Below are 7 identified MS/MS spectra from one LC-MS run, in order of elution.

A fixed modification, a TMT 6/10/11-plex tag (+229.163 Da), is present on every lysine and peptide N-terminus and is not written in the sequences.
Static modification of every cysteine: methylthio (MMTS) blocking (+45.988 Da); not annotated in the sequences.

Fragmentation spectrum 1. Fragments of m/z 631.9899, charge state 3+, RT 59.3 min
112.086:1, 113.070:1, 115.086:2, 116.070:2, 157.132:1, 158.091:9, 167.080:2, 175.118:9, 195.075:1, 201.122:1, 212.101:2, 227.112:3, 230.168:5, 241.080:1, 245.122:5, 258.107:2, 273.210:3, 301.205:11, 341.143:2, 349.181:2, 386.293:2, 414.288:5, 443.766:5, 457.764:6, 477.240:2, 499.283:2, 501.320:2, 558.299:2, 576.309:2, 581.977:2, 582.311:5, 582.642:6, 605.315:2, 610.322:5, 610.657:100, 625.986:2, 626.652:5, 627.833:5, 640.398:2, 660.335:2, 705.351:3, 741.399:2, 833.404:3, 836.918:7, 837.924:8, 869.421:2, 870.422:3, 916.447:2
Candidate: ALSRQEM(ox)QEVQSSR (prob. 99%)
Peak assignments:
112.086:1 = Imm-R-NH3, 113.070:1 = unassigned, 115.086:2 = unassigned, 116.070:2 = unassigned, 157.132:1 = unassigned, 158.091:9 = y1-NH3, 167.080:2 = unassigned, 175.118:9 = y1, 195.075:1 = unassigned, 201.122:1 = unassigned, 212.101:2 = unassigned, 227.112:3 = unassigned, 230.168:5 = intact tag, 241.080:1 = unassigned, 245.122:5 = y2-NH3, 258.107:2 = unassigned, 273.210:3 = a1, 301.205:11 = b1, 341.143:2 = unassigned, 349.181:2 = y3, 386.293:2 = a2, 414.288:5 = b2, 443.766:5 = unassigned, 457.764:6 = b6(2+), 477.240:2 = y4, 499.283:2 = unassigned, 501.320:2 = b3, 558.299:2 = y5-H2O, 576.309:2 = y5, 581.977:2 = unassigned, 582.311:5 = unassigned, 582.642:6 = unassigned, 605.315:2 = unassigned, 610.322:5 = unassigned, 610.657:100 = precursor-CH4SO(3+), 625.986:2 = precursor-H2O(3+), 626.652:5 = unassigned, 627.833:5 = unassigned, 640.398:2 = b4-NH3, 660.335:2 = unassigned, 705.351:3 = y6, 741.399:2 = unassigned, 833.404:3 = y7, 836.918:7 = unassigned, 837.924:8 = unassigned, 869.421:2 = unassigned, 870.422:3 = unassigned, 916.447:2 = y8-CH4SO

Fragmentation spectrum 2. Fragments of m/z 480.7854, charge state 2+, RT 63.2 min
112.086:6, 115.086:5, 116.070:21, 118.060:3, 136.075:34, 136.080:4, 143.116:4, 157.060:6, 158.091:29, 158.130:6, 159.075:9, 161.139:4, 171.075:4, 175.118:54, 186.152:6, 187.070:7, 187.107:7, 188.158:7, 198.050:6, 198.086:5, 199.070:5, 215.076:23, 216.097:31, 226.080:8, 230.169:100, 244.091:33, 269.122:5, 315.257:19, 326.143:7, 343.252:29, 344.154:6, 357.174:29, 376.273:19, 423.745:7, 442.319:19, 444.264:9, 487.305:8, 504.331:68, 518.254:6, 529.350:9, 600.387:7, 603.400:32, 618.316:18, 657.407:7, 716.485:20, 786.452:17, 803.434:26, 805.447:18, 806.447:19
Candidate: IVSAGER (prob. 95%)
Peak assignments:
112.086:6 = Imm-R-NH3, 115.086:5 = unassigned, 116.070:21 = unassigned, 118.060:3 = unassigned, 136.075:34 = unassigned, 136.080:4 = unassigned, 143.116:4 = unassigned, 157.060:6 = unassigned, 158.091:29 = y1-NH3, 158.130:6 = unassigned, 159.075:9 = unassigned, 161.139:4 = unassigned, 171.075:4 = unassigned, 175.118:54 = y1, 186.152:6 = unassigned, 187.070:7 = unassigned, 187.107:7 = unassigned, 188.158:7 = unassigned, 198.050:6 = unassigned, 198.086:5 = int. SAG-H2O, 199.070:5 = unassigned, 215.076:23 = unassigned, 216.097:31 = int. SAG, 226.080:8 = unassigned, 230.169:100 = intact tag, 244.091:33 = unassigned, 269.122:5 = unassigned, 315.257:19 = a1, 326.143:7 = unassigned, 343.252:29 = b1, 344.154:6 = y3-NH3, 357.174:29 = unassigned, 376.273:19 = unassigned, 423.745:7 = unassigned, 442.319:19 = b2, 444.264:9 = unassigned, 487.305:8 = unassigned, 504.331:68 = unassigned, 518.254:6 = unassigned, 529.350:9 = b3, 600.387:7 = b4, 603.400:32 = unassigned, 618.316:18 = y6, 657.407:7 = b5, 716.485:20 = unassigned, 786.452:17 = b6, 803.434:26 = unassigned, 805.447:18 = unassigned, 806.447:19 = unassigned

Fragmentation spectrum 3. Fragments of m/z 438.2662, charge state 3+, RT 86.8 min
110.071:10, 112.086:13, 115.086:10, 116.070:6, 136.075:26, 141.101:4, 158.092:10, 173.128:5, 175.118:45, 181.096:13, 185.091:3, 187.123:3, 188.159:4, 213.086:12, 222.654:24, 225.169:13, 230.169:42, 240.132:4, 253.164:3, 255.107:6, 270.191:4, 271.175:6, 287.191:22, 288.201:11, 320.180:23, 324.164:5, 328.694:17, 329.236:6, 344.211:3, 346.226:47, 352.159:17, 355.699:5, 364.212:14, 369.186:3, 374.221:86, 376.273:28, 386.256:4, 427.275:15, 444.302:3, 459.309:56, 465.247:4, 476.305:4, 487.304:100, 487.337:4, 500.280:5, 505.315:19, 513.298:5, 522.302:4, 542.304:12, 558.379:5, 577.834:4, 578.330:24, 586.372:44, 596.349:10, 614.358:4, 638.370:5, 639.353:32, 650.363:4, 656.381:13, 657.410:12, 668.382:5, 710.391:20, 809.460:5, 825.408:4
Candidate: GSLVAPDRLR (prob. 99%)
Peak assignments:
110.071:10 = unassigned, 112.086:13 = Imm-R-NH3, 115.086:10 = unassigned, 116.070:6 = unassigned, 136.075:26 = unassigned, 141.101:4 = unassigned, 158.092:10 = y1-NH3, 173.128:5 = unassigned, 175.118:45 = y1, 181.096:13 = unassigned, 185.091:3 = int. PD-CO, 187.123:3 = unassigned, 188.159:4 = unassigned, 213.086:12 = int. PD, 222.654:24 = y3(2+), 225.169:13 = unassigned, 230.169:42 = intact tag, 240.132:4 = unassigned, 253.164:3 = unassigned, 255.107:6 = unassigned, 270.191:4 = y2-H2O, 271.175:6 = y2-NH3, 287.191:22 = b1, 288.201:11 = y2, 320.180:23 = y5-NH3(2+), 324.164:5 = unassigned, 328.694:17 = y5(2+), 329.236:6 = unassigned, 344.211:3 = unassigned, 346.226:47 = a2, 352.159:17 = unassigned, 355.699:5 = y6-NH3(2+), 364.212:14 = y6(2+), 369.186:3 = int. PDR, 374.221:86 = b2, 376.273:28 = unassigned, 386.256:4 = unassigned, 427.275:15 = y3-NH3, 444.302:3 = y3, 459.309:56 = a3, 465.247:4 = unassigned, 476.305:4 = unassigned, 487.304:100 = b3, 487.337:4 = unassigned, 500.280:5 = unassigned, 505.315:19 = unassigned, 513.298:5 = b8(2+), 522.302:4 = unassigned, 542.304:12 = y4-NH3, 558.379:5 = a4, 577.834:4 = unassigned, 578.330:24 = unassigned, 586.372:44 = b4, 596.349:10 = unassigned, 614.358:4 = unassigned, 638.370:5 = y5-H2O, 639.353:32 = y5-NH3, 650.363:4 = unassigned, 656.381:13 = y5, 657.410:12 = b5, 668.382:5 = unassigned, 710.391:20 = y6-NH3, 809.460:5 = y7-NH3, 825.408:4 = unassigned

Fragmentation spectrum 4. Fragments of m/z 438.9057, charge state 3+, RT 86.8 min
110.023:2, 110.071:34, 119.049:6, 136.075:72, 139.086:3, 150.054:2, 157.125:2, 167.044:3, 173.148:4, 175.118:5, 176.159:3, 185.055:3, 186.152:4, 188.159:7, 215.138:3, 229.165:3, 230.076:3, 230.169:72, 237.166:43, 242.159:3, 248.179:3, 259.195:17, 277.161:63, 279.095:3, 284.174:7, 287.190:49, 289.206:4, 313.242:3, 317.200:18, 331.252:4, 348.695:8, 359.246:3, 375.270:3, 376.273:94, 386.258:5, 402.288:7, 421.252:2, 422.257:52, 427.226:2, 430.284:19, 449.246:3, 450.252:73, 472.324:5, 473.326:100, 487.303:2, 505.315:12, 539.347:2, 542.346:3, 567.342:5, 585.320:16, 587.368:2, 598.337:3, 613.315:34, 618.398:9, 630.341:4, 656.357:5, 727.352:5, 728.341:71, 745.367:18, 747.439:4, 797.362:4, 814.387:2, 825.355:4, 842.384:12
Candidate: GYYDNPK (prob. 99%)
Peak assignments:
110.023:2 = unassigned, 110.071:34 = unassigned, 119.049:6 = unassigned, 136.075:72 = Imm-Y, 139.086:3 = unassigned, 150.054:2 = unassigned, 157.125:2 = unassigned, 167.044:3 = unassigned, 173.148:4 = unassigned, 175.118:5 = unassigned, 176.159:3 = unassigned, 185.055:3 = unassigned, 186.152:4 = unassigned, 188.159:7 = unassigned, 215.138:3 = unassigned, 229.165:3 = unassigned, 230.076:3 = int. DN, 230.169:72 = intact tag, 237.166:43 = y2(2+), 242.159:3 = unassigned, 248.179:3 = unassigned, 259.195:17 = a1, 277.161:63 = unassigned, 279.095:3 = int. YD, 284.174:7 = unassigned, 287.190:49 = b1, 289.206:4 = unassigned, 313.242:3 = unassigned, 317.200:18 = unassigned, 331.252:4 = unassigned, 348.695:8 = unassigned, 359.246:3 = y1-NH3, 375.270:3 = unassigned, 376.273:94 = y1, 386.258:5 = unassigned, 402.288:7 = unassigned, 421.252:2 = unassigned, 422.257:52 = a2, 427.226:2 = unassigned, 430.284:19 = unassigned, 449.246:3 = unassigned, 450.252:73 = b2, 472.324:5 = unassigned, 473.326:100 = y2, 487.303:2 = unassigned, 505.315:12 = unassigned, 539.347:2 = unassigned, 542.346:3 = unassigned, 567.342:5 = unassigned, 585.320:16 = a3, 587.368:2 = y3, 598.337:3 = unassigned, 613.315:34 = b3, 618.398:9 = unassigned, 630.341:4 = unassigned, 656.357:5 = unassigned, 727.352:5 = unassigned, 728.341:71 = b4, 745.367:18 = unassigned, 747.439:4 = unassigned, 797.362:4 = unassigned, 814.387:2 = a5, 825.355:4 = b5-NH3, 842.384:12 = b5

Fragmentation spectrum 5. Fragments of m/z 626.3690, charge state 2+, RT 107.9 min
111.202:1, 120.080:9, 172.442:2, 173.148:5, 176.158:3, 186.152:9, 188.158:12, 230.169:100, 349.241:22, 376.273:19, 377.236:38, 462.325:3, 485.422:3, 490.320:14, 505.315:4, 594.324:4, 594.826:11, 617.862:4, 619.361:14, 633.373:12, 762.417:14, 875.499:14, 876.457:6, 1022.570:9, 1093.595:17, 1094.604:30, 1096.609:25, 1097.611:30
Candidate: FLEEAGK (prob. 95%)
Peak assignments:
111.202:1 = unassigned, 120.080:9 = Imm-F, 172.442:2 = unassigned, 173.148:5 = unassigned, 176.158:3 = unassigned, 186.152:9 = unassigned, 188.158:12 = unassigned, 230.169:100 = intact tag, 349.241:22 = a1, 376.273:19 = y1, 377.236:38 = b1, 462.325:3 = a2, 485.422:3 = unassigned, 490.320:14 = b2, 505.315:4 = unassigned, 594.324:4 = unassigned, 594.826:11 = unassigned, 617.862:4 = unassigned, 619.361:14 = b3, 633.373:12 = y4, 762.417:14 = y5, 875.499:14 = y6, 876.457:6 = b6, 1022.570:9 = unassigned, 1093.595:17 = unassigned, 1094.604:30 = unassigned, 1096.609:25 = unassigned, 1097.611:30 = unassigned

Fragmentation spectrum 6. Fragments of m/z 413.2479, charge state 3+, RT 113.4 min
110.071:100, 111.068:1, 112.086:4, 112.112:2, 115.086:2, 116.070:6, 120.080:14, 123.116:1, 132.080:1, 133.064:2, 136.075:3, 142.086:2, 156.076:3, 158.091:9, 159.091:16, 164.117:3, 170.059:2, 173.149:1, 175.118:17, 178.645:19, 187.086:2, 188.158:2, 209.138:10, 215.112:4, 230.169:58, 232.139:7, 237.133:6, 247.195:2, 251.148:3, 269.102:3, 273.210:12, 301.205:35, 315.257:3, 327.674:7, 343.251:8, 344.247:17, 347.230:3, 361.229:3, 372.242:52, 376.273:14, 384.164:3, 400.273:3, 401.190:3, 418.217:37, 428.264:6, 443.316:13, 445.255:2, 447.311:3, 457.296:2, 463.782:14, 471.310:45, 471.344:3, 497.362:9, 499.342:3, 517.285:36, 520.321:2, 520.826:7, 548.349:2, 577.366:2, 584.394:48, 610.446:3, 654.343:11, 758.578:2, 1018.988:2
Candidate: AAVLHVWGR (prob. 99%)
Peak assignments:
110.071:100 = Imm-H, 111.068:1 = unassigned, 112.086:4 = Imm-R-NH3, 112.112:2 = unassigned, 115.086:2 = unassigned, 116.070:6 = unassigned, 120.080:14 = unassigned, 123.116:1 = unassigned, 132.080:1 = unassigned, 133.064:2 = unassigned, 136.075:3 = unassigned, 142.086:2 = unassigned, 156.076:3 = unassigned, 158.091:9 = y1-NH3, 159.091:16 = Imm-W, 164.117:3 = unassigned, 170.059:2 = unassigned, 173.149:1 = unassigned, 175.118:17 = y1, 178.645:19 = unassigned, 187.086:2 = unassigned, 188.158:2 = unassigned, 209.138:10 = int. HV-CO, 215.112:4 = y2-NH3, 230.169:58 = intact tag, 232.139:7 = y2, 237.133:6 = int. HV, 247.195:2 = unassigned, 251.148:3 = int. LH, 269.102:3 = unassigned, 273.210:12 = a1, 301.205:35 = b1, 315.257:3 = unassigned, 327.674:7 = y5(2+), 343.251:8 = unassigned, 344.247:17 = a2, 347.230:3 = unassigned, 361.229:3 = b5(2+), 372.242:52 = b2, 376.273:14 = unassigned, 384.164:3 = unassigned, 400.273:3 = unassigned, 401.190:3 = y3-NH3, 418.217:37 = y3, 428.264:6 = unassigned, 443.316:13 = a3, 445.255:2 = unassigned, 447.311:3 = unassigned, 457.296:2 = unassigned, 463.782:14 = unassigned, 471.310:45 = b3, 471.344:3 = unassigned, 497.362:9 = unassigned, 499.342:3 = unassigned, 517.285:36 = y4, 520.321:2 = unassigned, 520.826:7 = unassigned, 548.349:2 = unassigned, 577.366:2 = unassigned, 584.394:48 = b4, 610.446:3 = unassigned, 654.343:11 = y5, 758.578:2 = unassigned, 1018.988:2 = unassigned

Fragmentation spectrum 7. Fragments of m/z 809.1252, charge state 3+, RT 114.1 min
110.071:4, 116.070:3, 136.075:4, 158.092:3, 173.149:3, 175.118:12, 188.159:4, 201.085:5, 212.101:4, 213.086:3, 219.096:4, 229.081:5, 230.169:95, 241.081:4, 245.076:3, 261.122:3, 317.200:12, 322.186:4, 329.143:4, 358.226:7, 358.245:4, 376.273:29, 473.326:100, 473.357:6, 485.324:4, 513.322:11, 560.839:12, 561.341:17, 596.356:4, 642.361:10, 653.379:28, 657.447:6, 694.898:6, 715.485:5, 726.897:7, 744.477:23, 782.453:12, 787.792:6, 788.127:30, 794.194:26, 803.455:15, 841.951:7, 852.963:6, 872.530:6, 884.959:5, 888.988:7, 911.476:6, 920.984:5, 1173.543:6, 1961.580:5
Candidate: QKYLEANM(ox)TQSALPK (prob. 99%)
Peak assignments:
110.071:4 = unassigned, 116.070:3 = unassigned, 136.075:4 = Imm-Y, 158.092:3 = unassigned, 173.149:3 = unassigned, 175.118:12 = unassigned, 188.159:4 = unassigned, 201.085:5 = int. EA, 212.101:4 = unassigned, 213.086:3 = unassigned, 219.096:4 = unassigned, 229.081:5 = unassigned, 230.169:95 = intact tag, 241.081:4 = unassigned, 245.076:3 = unassigned, 261.122:3 = unassigned, 317.200:12 = unassigned, 322.186:4 = unassigned, 329.143:4 = unassigned, 358.226:7 = b1, 358.245:4 = b2(2+), 376.273:29 = y1, 473.326:100 = y2, 473.357:6 = unassigned, 485.324:4 = unassigned, 513.322:11 = unassigned, 560.839:12 = b5(2+), 561.341:17 = unassigned, 596.356:4 = b6(2+), 642.361:10 = unassigned, 653.379:28 = b7(2+), 657.447:6 = y4, 694.898:6 = unassigned, 715.485:5 = b2, 726.897:7 = b8(2+), 744.477:23 = y5, 782.453:12 = unassigned, 787.792:6 = precursor-CH4SO(3+), 788.127:30 = unassigned, 794.194:26 = unassigned, 803.455:15 = precursor-NH3(3+), 841.951:7 = unassigned, 852.963:6 = unassigned, 872.530:6 = y6, 884.959:5 = b11(2+), 888.988:7 = unassigned, 911.476:6 = b12-H2O(2+), 920.984:5 = unassigned, 1173.543:6 = unassigned, 1961.580:5 = unassigned

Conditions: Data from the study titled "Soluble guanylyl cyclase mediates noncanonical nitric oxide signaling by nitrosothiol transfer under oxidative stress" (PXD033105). The study covers Mus musculus and Rattus norvegicus. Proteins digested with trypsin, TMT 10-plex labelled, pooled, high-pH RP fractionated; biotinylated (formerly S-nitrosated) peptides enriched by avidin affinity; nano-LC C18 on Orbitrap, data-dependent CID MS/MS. Peptides were produced with trypsin as the protease. Note that the instrument was Q Exactive HF.